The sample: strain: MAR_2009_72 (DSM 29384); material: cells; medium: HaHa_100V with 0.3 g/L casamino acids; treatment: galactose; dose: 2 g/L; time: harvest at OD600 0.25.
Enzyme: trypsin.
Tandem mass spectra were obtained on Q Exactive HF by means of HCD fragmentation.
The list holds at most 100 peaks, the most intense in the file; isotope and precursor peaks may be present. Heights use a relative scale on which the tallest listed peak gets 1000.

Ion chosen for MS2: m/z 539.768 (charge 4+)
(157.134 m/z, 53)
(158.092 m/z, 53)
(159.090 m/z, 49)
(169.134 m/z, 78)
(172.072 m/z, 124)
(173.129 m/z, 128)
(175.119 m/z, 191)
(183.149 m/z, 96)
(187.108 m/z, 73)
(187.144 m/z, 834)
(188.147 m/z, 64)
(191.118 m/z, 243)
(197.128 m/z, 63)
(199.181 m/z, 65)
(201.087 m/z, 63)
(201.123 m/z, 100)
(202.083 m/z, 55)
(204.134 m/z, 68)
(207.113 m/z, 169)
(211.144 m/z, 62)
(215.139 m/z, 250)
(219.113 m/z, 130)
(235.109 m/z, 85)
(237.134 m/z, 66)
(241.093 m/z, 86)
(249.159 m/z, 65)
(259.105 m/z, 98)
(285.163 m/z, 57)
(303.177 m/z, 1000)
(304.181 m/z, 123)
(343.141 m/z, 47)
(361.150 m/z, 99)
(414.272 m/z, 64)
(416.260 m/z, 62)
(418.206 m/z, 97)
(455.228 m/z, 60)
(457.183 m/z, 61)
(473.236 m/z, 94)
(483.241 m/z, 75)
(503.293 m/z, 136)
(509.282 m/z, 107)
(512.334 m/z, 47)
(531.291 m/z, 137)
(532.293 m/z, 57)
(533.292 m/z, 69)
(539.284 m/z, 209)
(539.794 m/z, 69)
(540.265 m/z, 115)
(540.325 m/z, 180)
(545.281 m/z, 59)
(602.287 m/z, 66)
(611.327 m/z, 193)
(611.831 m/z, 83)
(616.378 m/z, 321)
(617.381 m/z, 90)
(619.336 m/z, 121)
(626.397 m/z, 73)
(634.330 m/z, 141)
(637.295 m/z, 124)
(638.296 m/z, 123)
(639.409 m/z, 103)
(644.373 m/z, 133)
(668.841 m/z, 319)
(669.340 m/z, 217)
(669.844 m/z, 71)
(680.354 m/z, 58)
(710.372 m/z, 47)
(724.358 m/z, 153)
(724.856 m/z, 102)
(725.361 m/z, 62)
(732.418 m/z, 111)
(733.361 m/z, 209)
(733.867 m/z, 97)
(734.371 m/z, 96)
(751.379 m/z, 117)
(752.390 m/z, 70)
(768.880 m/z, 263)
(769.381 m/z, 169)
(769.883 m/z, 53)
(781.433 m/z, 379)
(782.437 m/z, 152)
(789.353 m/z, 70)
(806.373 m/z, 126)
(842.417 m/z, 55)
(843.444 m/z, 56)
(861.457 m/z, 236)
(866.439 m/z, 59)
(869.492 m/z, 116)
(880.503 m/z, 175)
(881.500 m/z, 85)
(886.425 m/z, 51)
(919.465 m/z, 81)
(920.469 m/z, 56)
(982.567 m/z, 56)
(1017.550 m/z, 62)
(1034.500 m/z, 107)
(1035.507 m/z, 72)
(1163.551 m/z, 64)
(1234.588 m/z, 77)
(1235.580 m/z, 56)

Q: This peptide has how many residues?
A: The peptide has 19 residues.

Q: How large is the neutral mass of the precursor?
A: 2155.043 Da, the result of (m/z minus 1.00728) times 4.

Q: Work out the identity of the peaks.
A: 175.119 y(1) +R, 303.177 y(2) +Q, 418.206 y(3) +D, 531.291 y(4) +I, 644.373 y(5) +L, 781.433 y(6) +H, 880.503 y(7) +V, 1017.550 y(8) +H, 509.282 y(8)++, 611.327 y(10)++ +GF, 668.841 y(11)++ +N[+0.9840], 733.361 y(12)++ +E, 768.880 y(13)++ +A, 842.417 y(14)++ +F, 215.139 b(2) +TL, 473.236 b(5) +GNS, 158.092 y(1)-NH3, 724.358 y(12)-H2O++, 197.128 b(2)-H2O, 455.228 b(5)-H2O, 602.287 b(6)-H2O, 187.144 a(2), 172.072 int. GN, 191.118 int. FA-CO, 201.087 int. AE, 202.083 int. NS, 207.113 int. SF-CO, 219.113 int. FA, 235.109 int. SF, 237.134 int. HV, 241.093 int. GNS-H2O, 259.105 int. GNS, 457.183 int. N[+0.9840]GFH, 188.147 a(2) isotope, 304.181 y(2) isotope, 532.293 y(4) isotope, 611.831 y(10)++ isotope, 669.340 y(11)++ isotope, 669.844 y(11)++ 2nd isotope, 724.856 y(12)-H2O++ isotope, 725.361 y(12)-H2O++ 2nd isotope, 733.867 y(12)++ isotope, 734.371 y(12)++ 2nd isotope, 769.381 y(13)++ isotope, 769.883 y(13)++ 2nd isotope, 782.437 y(6) isotope, 881.500 y(7) isotope

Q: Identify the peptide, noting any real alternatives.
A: TLGNSFAEN[+0.9840]GFHVHLIDQR (prob. 99%)

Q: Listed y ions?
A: y1, y2, y3, y4, y5, y6, y7, y8, y10, y11, y12, y13 and y14.